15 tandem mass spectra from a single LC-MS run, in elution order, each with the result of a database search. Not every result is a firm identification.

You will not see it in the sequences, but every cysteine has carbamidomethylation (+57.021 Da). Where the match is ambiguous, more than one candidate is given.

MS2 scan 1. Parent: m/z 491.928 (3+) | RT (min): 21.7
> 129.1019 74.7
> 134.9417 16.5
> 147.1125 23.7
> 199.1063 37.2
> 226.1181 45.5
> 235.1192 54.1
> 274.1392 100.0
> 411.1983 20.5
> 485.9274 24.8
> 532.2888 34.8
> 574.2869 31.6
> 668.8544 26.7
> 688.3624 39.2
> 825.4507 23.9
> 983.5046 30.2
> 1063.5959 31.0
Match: HPQKPAPHAVHPTG [90%]
Calculated mass: 1472.7637 Da; Protein match: Solute carrier family 66 member 2 (SLC66A2, Q8N2U9); Neutral mass: 1472.762 Da
Annotated peaks: 274.14 = y3, 235.12 = b2, 226.12 = PQ internal, 199.11 = PT internal, 532.29 = b10^2+, 983.50 = y10, 668.85 = y13^2+, 485.93 = parent-H2O^3+, 411.20 = y4

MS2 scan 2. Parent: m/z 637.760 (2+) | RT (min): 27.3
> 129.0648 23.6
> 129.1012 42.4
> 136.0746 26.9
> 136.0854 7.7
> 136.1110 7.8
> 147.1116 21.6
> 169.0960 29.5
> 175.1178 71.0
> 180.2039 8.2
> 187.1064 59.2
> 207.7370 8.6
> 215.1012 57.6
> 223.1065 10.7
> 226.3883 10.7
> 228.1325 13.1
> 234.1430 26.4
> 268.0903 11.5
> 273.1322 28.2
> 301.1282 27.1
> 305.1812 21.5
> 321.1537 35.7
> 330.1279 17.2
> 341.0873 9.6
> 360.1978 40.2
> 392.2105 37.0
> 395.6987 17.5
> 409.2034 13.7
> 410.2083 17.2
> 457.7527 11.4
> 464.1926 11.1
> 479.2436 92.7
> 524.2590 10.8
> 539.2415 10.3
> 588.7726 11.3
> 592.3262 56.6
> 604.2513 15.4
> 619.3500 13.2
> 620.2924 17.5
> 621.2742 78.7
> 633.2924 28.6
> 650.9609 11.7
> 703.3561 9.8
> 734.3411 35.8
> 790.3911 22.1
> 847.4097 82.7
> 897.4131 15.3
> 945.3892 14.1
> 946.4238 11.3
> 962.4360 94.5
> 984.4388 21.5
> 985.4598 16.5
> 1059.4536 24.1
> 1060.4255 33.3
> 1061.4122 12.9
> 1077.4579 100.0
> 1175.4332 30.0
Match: VDDGS[Phospho]ELSSASK [98%]
Calculated mass: 1273.5075 Da; Neutral mass: 1273.505 Da
Annotated peaks: 1077.46 = y11-H3PO4, 962.44 = y10-H3PO4, 479.24 = y5, 847.41 = y9-H3PO4, 187.11 = a2, 215.10 = b2, 592.33 = y6, 129.10 = y1-H2O, 392.21 = y4, 1175.43 = y11, 234.14 = y2, 790.39 = y8-H3PO4, 147.11 = y1, 305.18 = y3, 395.70 = y8-H3PO4^2+, 330.13 = b3, 945.39 = y9, 588.77 = parent-H3PO4^2+, 464.19 = y9-H2O^2+, 539.24 = y11-H3PO4^2+, 703.36 = y7-H2O

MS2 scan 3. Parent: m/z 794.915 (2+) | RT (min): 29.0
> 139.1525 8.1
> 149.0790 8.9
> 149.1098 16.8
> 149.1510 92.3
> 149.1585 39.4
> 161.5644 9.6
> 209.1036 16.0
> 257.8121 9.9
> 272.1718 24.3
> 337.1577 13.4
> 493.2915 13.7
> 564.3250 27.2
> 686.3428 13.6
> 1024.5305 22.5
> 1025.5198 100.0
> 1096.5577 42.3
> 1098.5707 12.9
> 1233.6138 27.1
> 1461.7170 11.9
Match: KVQHAPLEMGPQ[Deamidated]PR [85%]
Calculated mass: 1587.8191 Da; Protein match: S-arrestin (SAG, P10523); Neutral mass: 1587.815 Da
Annotated peaks: 1025.52 = y9, 1096.56 = y10, 564.33 = b5, 1233.61 = y11, 272.17 = y2, 209.10 = HA internal, 493.29 = b4, 686.34 = y6

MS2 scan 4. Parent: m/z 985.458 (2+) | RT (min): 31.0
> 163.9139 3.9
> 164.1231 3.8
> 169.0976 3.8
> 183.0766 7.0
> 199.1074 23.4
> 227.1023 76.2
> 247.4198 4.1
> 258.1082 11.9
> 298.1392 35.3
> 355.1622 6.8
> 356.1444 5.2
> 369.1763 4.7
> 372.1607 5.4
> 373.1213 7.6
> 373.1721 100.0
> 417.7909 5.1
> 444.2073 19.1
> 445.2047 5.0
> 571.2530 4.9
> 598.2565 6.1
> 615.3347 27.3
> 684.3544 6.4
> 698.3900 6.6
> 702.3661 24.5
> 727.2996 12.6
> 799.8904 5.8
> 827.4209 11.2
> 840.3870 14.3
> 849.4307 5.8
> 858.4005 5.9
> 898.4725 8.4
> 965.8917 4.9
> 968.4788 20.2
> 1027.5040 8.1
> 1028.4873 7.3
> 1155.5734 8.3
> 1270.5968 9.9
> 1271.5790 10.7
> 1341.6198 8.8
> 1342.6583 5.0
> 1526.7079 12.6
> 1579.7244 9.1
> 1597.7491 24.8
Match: LGKGN[Deamidated]QVEAEGADAGQAPEAG [70%]; LGKGNQ[Deamidated]VEAEGADAGQAPEAG [10%]
Neutral mass: 1968.901 Da
Annotated peaks, assuming the first: 373.17 = y4, 227.10 = PE internal, 298.14 = APE internal, 1597.75 = b17, 199.11 = PE-CO internal, 444.21 = y5, 1526.71 = b16, 258.11 = y3-H2O, 827.42 = b8, 1270.60 = b13, 1579.72 = b17-H2O, 1341.62 = b14, 898.47 = b9, 1155.57 = b12, 1027.50 = b10, 355.16 = y4-H2O, 698.39 = b7, 369.18 = APEA internal, 169.10 = AP internal

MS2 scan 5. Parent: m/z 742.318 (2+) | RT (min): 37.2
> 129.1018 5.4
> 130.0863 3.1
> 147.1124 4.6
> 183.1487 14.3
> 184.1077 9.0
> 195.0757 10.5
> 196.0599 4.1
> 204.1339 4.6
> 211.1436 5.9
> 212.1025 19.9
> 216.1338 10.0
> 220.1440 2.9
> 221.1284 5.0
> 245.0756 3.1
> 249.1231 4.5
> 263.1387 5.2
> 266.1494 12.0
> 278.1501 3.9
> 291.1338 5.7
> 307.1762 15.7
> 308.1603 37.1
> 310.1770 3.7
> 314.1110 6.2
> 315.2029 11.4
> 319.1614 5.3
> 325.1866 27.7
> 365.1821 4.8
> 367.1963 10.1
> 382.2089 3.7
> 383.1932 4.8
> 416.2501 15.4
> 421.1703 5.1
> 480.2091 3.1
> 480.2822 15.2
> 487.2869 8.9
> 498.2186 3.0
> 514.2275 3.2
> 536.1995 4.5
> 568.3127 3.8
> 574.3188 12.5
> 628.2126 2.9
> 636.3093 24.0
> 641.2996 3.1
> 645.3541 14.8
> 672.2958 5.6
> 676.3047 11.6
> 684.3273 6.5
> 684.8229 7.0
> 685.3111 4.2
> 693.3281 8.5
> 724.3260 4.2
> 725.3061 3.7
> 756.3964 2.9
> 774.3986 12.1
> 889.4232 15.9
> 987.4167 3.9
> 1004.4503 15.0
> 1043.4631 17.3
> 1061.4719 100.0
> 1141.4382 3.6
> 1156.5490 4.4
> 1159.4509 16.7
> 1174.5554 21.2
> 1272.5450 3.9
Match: NPLGDDEASATVS[Phospho]K [99%]
Calculated mass: 1482.6239 Da; Protein match: Rhodopsin (RHO, P08100); Neutral mass: 1482.621 Da
Annotated peaks: 1061.47 = y11-H3PO4, 308.16 = b3-NH3, 325.19 = b3, 636.31 = y13-H3PO4^2+, 1174.56 = y12-H3PO4, 212.10 = b2, 1159.45 = y11, 889.42 = y9-H3PO4, 307.18 = b3-H2O, 416.25 = y4-H3PO4, 1004.45 = y10-H3PO4, 645.35 = y7-H3PO4, 183.15 = PL-CO internal, 574.32 = y6-H3PO4, 774.40 = y8-H3PO4, 315.20 = y3-H3PO4, 195.08 = b2-NH3, 216.13 = y2-H3PO4, 184.11 = a2, 487.29 = y5-H3PO4, 693.33 = parent-H3PO4^2+, 314.11 = y2, 211.14 = PL internal, 672.30 = y6, 129.10 = y1-H2O, 383.19 = PLGD internal, 365.18 = b4-NH3, 147.11 = y1, 1272.55 = y12, 382.21 = b4, 1141.44 = y11-H2O, 514.23 = y4, 130.09 = y1-NH3, 245.08 = DE internal, 480.21 = b5-NH3, 498.22 = PLGDD internal

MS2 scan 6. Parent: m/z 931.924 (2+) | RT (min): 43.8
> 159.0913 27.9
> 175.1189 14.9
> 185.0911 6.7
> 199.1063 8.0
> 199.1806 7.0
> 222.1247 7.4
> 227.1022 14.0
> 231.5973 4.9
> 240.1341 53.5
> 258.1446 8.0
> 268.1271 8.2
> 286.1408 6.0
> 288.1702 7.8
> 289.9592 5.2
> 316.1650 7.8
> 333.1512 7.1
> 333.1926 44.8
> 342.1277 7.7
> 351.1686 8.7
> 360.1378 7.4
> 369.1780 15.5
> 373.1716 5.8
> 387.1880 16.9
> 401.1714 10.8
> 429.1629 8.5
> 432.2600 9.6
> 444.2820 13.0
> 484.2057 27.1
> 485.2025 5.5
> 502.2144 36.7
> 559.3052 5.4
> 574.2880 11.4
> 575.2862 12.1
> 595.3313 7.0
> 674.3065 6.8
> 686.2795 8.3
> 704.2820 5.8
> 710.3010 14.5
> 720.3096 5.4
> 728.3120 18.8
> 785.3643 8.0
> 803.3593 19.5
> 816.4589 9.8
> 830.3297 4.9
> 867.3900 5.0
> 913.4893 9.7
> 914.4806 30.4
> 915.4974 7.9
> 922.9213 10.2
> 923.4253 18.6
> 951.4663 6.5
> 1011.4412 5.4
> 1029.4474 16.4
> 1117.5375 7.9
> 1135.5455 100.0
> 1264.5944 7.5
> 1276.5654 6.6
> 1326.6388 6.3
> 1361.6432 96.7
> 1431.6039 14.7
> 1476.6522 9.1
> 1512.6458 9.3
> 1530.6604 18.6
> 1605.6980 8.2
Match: EKEDPEPSTD[Dehydrated]GTYVWK [45%]; EKEDPEPST[Dehydrated]DGTYVWK [20%]; EKEDPEPSTDGT[Dehydrated]YVWK [20%]
Protein match: Prenylcysteine oxidase 1 (PCYOX1, Q9UHG3); Neutral mass: 1861.833 Da
Annotated peaks, assuming the first: 1135.55 = y10, 1361.64 = y12, 240.13 = b2-H2O, 333.19 = y2, 502.21 = b4, 159.09 = imm. W, 484.21 = b4-H2O, 803.36 = y14^2+, 728.31 = b6, 923.43 = parent-NH3^2+, 1530.66 = b14, 387.19 = b3, 369.18 = b3-H2O, 1431.60 = b13, 710.30 = b6-H2O, 227.10 = PE internal, 922.92 = parent-H2O^2+, 432.26 = y3, 1512.65 = b14-H2O, 1476.65 = y13, 268.13 = PST-H2O internal, 1605.70 = y14, 258.14 = b2, 199.11 = PE-CO internal, 1117.54 = y10-H2O, 316.17 = y2-NH3, 342.13 = EDP internal, 1264.59 = y11, 595.33 = y4, 185.09 = PS internal, 951.47 = y8, 286.14 = PST internal, 373.17 = KED internal

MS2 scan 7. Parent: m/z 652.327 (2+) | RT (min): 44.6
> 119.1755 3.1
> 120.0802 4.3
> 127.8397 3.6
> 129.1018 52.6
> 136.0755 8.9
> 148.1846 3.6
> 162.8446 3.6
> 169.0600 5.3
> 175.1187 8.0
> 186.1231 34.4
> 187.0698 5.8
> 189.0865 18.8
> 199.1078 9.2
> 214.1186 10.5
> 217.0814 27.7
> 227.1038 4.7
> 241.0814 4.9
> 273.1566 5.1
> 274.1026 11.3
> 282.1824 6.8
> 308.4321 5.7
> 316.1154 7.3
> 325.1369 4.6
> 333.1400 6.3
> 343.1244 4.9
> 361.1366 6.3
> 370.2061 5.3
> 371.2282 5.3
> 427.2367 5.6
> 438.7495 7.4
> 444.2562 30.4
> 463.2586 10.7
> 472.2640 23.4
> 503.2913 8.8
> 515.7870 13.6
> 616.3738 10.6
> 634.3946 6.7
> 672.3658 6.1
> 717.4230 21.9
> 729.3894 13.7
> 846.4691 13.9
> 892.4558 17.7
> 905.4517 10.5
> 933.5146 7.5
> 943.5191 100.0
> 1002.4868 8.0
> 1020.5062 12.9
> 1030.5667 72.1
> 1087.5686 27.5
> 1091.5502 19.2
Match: SEGSPETLTNLR [99%]
Calculated mass: 1302.6416 Da; Protein match: Very-long-chain (3R)-3-hydroxyacyl-CoA dehydratase 3 (HACD3, Q9P035); Neutral mass: 1302.639 Da
Annotated peaks: 943.52 = y8, 1030.57 = y9, 217.08 = b2, 1087.57 = y10, 472.26 = y8^2+, 717.42 = y6, 189.09 = a2, 846.47 = y7, 515.79 = y9^2+, 274.10 = b3, 463.26 = y8-H2O^2+, 616.37 = y5, 199.11 = PE-CO internal, 503.29 = y4, 175.12 = y1, 361.14 = b4, 333.14 = a4, 187.07 = EG internal, 169.06 = EG-H2O internal, 343.12 = b4-H2O, 227.10 = PE internal

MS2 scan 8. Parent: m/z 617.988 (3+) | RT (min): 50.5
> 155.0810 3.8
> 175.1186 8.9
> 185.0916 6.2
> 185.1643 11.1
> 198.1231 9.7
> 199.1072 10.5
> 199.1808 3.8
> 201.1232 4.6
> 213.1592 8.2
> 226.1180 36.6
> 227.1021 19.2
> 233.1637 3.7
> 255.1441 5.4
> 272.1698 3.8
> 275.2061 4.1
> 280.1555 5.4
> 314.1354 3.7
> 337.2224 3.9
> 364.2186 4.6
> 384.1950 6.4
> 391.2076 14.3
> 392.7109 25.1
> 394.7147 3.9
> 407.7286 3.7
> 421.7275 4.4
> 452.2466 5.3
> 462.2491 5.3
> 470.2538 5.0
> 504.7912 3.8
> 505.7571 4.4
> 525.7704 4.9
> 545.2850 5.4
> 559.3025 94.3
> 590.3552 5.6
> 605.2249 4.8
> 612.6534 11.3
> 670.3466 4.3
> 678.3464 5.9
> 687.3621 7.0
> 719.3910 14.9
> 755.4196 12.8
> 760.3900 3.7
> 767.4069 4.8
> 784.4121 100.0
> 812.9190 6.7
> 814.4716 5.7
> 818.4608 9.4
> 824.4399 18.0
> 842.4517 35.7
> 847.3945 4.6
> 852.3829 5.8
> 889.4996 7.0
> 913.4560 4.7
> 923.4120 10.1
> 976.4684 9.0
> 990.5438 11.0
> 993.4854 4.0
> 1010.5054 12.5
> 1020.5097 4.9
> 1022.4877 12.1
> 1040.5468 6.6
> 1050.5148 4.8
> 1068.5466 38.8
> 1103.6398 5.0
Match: GPVHPGPLSPEPQPMGVR [99%]
Calculated mass: 1850.9461 Da; Protein match: Type 1 phosphatidylinositol 4,5-bisphosphate 4-phosphatase (PIP4P1, Q86T03); Neutral mass: 1850.942 Da
Annotated peaks: 784.41 = y7, 559.30 = y5, 1068.55 = b11, 226.12 = PQ internal, 842.45 = b9, 392.71 = y7^2+, 227.10 = PE internal, 824.44 = b9-H2O, 391.21 = b4, 755.42 = b8, 1010.51 = y9, 199.11 = PE-CO internal, 198.12 = PQ-CO internal, 175.12 = y1, 687.36 = y6, 1040.55 = a11, 384.20 = y7-NH3^2+, 185.09 = SP internal, 545.29 = b6, 280.16 = y5^2+, 462.25 = y4, 452.25 = PGPLS internal, 470.25 = b10^2+, 525.77 = b11-H2O^2+, 913.46 = y8, 201.12 = LS internal, 421.73 = b9^2+, 505.76 = y9^2+, 993.49 = y9-NH3, 155.08 = b2, 314.14 = SPE internal

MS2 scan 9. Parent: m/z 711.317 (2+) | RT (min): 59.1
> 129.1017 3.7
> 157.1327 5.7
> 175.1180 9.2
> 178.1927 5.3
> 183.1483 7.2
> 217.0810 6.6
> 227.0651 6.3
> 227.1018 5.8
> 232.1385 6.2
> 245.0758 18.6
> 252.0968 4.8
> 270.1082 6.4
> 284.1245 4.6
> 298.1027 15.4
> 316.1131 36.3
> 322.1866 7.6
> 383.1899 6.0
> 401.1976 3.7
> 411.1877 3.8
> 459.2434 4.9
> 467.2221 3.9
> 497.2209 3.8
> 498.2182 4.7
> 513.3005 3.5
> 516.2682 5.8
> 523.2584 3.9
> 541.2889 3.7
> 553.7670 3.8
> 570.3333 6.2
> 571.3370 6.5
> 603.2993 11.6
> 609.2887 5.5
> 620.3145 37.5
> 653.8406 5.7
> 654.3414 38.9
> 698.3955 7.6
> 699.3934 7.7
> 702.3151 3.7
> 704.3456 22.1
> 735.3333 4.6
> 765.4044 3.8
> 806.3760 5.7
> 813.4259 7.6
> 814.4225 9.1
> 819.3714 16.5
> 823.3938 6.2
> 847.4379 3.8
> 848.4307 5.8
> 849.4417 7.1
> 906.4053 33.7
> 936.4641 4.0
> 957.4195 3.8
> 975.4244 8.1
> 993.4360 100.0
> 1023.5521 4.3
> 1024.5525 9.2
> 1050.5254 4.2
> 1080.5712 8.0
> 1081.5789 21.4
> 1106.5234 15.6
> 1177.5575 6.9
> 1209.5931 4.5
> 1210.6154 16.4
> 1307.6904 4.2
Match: EDALSSDTSGHFR [99%]
Calculated mass: 1420.6219 Da; Protein match: Annexin A6 (ANXA6, P08133); Neutral mass: 1420.619 Da
Annotated peaks: 993.44 = y9, 316.11 = b3, 906.41 = y8, 704.35 = y6, 245.08 = b2, 819.37 = y7, 1106.52 = y10, 298.10 = b3-H2O, 603.30 = y5, 175.12 = y1, 975.42 = y9-H2O, 322.19 = y2, 1177.56 = y11, 217.08 = a2, 227.07 = b2-H2O, 516.27 = y4, 459.24 = y3, 498.22 = b5-H2O, 497.22 = y9^2+, 411.19 = b4-H2O, 553.77 = y10^2+, 702.32 = parent-H2O^2+

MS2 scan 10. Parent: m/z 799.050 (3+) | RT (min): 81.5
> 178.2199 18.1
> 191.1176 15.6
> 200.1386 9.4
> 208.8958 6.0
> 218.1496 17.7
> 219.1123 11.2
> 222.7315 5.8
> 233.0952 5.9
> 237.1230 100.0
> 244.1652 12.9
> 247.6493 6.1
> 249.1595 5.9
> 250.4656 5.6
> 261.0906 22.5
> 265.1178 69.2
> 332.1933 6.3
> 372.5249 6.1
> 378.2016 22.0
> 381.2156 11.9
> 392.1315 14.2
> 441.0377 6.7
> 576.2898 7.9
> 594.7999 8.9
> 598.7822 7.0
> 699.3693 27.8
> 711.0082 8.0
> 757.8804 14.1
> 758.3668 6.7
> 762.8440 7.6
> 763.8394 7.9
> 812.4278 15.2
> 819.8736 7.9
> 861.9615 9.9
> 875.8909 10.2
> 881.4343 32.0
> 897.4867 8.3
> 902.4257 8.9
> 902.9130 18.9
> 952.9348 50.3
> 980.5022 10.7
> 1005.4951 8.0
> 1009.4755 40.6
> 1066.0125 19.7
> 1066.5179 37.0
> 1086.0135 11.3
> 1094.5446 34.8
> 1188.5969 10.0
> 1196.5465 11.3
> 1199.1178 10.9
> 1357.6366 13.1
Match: TYILTCEHD[Dehydrated]VLRDDGIMYAK [15%]; TYILTCEHDVLRD[Dehydrated]DGIMYAK [10%]; TYILTCEHDVLRDD[Dehydrated]GIMYAK [10%]
Neutral mass: 2394.128 Da
Annotated peaks, assuming the first: 237.12 = a2, 265.12 = b2, 952.93 = y16^2+, 1009.48 = y17^2+, 1066.52 = y18^2+ 13C, 378.20 = b3, 1066.01 = y18^2+, 218.15 = y2, 757.88 = y13^2+, 381.22 = y3, 1196.55 = b10-H2O, 200.14 = y2-H2O

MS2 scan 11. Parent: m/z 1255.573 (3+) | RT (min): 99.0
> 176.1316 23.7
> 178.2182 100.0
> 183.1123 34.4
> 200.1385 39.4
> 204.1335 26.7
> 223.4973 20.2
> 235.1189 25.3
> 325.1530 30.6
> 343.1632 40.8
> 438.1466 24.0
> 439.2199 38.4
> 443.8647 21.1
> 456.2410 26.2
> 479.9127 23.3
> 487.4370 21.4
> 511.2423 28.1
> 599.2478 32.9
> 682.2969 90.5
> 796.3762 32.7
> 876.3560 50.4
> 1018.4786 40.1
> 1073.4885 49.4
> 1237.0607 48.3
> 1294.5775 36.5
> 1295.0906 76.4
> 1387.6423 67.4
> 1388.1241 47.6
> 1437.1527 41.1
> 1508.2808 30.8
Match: QVDLCNYVSVNGATAHPHIENDGTVYN[Deamidated]IGNCFGK [35%]; QVDLCNYVSVNGATAHPHIENDGTVYNIGN[Deamidated]CFGK [10%]
Neutral mass: 3763.697 Da
Annotated peaks, assuming the first: 682.30 = y6, 876.36 = b7-NH3, 1073.49 = y9, 1237.06 = y23^2+, 343.16 = b3, 1018.48 = y18^2+, 200.14 = a2, 439.22 = b4-NH3, 599.25 = b5-NH3, 325.15 = b3-H2O, 511.24 = y4, 204.13 = y2, 456.24 = b4, 235.12 = HP internal, 438.15 = CNY internal

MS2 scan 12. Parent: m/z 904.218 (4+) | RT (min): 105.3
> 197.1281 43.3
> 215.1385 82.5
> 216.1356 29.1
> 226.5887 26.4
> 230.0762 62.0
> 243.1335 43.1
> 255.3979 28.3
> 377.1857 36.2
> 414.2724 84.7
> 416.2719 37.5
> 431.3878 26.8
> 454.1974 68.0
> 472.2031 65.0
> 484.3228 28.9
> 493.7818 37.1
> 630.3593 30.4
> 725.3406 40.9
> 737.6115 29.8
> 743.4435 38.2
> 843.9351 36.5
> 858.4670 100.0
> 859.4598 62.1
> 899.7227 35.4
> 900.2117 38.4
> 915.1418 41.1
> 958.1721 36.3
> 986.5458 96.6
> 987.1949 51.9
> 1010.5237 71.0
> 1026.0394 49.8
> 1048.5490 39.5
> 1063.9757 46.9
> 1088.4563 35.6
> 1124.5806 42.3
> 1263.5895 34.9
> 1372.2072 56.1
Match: ELNDIASKPSQEHIFKVEDFDALKDIQNQLK with an M+1 precursor [90%]
Calculated mass: 3611.8471 Da; Protein match: Integrin alpha-X (ITGAX, P20702); Neutral mass: 3612.843 Da (M+1 peak)
Annotated peaks: 858.47 = y7, 986.55 = y8, 215.14 = a2, 454.20 = b4-H2O, 472.20 = b4, 230.08 = ND internal, 1026.04 = y17^2+, 243.13 = b2, 725.34 = b13^2+, 743.44 = y6, 493.78 = y8^2+, 899.72 = parent-NH3^4+, 630.36 = y5, 216.14 = SK internal

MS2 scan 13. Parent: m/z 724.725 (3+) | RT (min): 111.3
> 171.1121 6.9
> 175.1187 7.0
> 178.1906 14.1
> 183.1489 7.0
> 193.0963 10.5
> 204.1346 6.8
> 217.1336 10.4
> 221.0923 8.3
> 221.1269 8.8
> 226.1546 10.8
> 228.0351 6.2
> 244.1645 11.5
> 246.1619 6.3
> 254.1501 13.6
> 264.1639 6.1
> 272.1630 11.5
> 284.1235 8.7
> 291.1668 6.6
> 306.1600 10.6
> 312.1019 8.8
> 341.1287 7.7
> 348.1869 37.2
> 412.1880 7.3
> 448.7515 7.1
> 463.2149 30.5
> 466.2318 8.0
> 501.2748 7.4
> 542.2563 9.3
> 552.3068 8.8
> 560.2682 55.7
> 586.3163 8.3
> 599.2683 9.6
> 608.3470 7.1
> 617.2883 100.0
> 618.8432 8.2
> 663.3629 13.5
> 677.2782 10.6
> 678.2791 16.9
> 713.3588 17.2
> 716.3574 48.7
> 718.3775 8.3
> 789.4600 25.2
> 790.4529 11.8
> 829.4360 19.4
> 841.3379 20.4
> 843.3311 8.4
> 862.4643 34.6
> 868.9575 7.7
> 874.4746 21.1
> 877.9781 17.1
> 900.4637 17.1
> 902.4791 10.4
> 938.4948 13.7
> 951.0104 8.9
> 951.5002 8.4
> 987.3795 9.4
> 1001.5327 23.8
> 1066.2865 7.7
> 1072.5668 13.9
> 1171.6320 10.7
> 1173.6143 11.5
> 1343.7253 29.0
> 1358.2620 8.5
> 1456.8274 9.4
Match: GLTFTLRPGEVTALVGPN[Deamidated]GSGK [99%]
Calculated mass: 2171.1586 Da; Neutral mass: 2171.153 Da
Annotated peaks: 617.29 = y7, 560.27 = y6, 716.36 = y8, 348.19 = y4, 463.21 = y5, 1343.73 = b13, 789.46 = b7, 1001.53 = y11, 829.44 = y9, 900.46 = y10, 1072.57 = b10, 254.15 = b3-H2O, 663.36 = b13-H2O^2+, 272.16 = b3, 244.16 = a3, 1171.63 = b11, 599.27 = y7-H2O, 1456.83 = b14, 542.26 = y6-H2O, 951.01 = y19^2+, 284.12 = PGE internal, 586.32 = b11^2+, 868.96 = y18-NH3^2+, 501.27 = y11^2+, 171.11 = b2, 204.13 = y2, 291.17 = y3

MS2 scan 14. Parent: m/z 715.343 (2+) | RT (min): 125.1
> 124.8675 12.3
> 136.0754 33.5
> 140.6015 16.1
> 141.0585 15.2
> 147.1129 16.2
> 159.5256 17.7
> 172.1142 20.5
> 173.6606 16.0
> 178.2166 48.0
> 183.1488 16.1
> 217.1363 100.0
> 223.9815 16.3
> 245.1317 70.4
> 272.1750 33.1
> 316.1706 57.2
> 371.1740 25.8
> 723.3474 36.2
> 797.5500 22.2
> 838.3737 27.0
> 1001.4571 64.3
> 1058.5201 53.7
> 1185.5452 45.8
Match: MLAIYDGFD[Dehydrated]GFAK [35%]
Neutral mass: 1428.671 Da
Annotated peaks: 217.14 = a2, 245.13 = b2, 316.17 = b3, 723.35 = y7, 136.08 = imm. Y, 838.37 = y8, 147.11 = y1

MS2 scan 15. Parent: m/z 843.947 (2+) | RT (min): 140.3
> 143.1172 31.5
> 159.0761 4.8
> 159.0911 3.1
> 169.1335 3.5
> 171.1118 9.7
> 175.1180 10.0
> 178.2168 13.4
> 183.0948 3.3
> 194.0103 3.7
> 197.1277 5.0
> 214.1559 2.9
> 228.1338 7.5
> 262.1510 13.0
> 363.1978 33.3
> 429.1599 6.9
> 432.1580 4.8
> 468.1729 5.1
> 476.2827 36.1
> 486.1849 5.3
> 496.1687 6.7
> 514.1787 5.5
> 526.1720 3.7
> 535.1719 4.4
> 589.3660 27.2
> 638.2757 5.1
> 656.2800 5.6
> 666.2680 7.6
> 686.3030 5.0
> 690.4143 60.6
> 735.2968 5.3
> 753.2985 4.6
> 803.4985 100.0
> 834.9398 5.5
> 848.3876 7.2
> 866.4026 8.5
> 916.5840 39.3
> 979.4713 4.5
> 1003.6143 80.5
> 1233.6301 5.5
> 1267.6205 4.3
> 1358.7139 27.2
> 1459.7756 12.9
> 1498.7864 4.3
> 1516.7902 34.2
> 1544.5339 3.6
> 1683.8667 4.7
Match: GLGTD[Dehydrated]EESILTLLTSR [60%]; GLGTDE[Dehydrated]ESILTLLTSR [15%]; GLGTDEE[Dehydrated]SILTLLTSR [15%]
Protein match: Annexin A5 (ANXA5, P08758); Neutral mass: 1685.879 Da
Annotated peaks, assuming the first: 803.50 = y7, 1003.61 = y9, 690.41 = y6, 916.58 = y8, 476.28 = y4, 1516.79 = y14, 363.20 = y3, 143.12 = a2, 1358.71 = y12, 589.37 = y5, 262.15 = y2, 1459.78 = y13, 175.12 = y1, 171.11 = b2, 666.27 = b7-H2O, 228.13 = b3, 834.94 = parent-H2O^2+, 159.08 = GT internal, 753.30 = b8-H2O, 979.47 = b10-H2O, 1498.79 = y14-H2O

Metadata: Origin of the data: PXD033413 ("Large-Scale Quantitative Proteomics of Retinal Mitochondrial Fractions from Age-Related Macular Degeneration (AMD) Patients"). This one is from Homo sapiens. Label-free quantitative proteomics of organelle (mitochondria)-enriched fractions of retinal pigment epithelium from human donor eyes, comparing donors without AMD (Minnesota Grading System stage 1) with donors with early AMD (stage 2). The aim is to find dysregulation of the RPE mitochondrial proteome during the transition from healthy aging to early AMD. Conditions of this sample: material: retinal pigment epithelium, organelle-enriched fraction; clinical group: early AMD (Minnesota Grading System stage 2). Peptides were produced with trypsin as the protease. Data acquired on Orbitrap Fusion Lumos.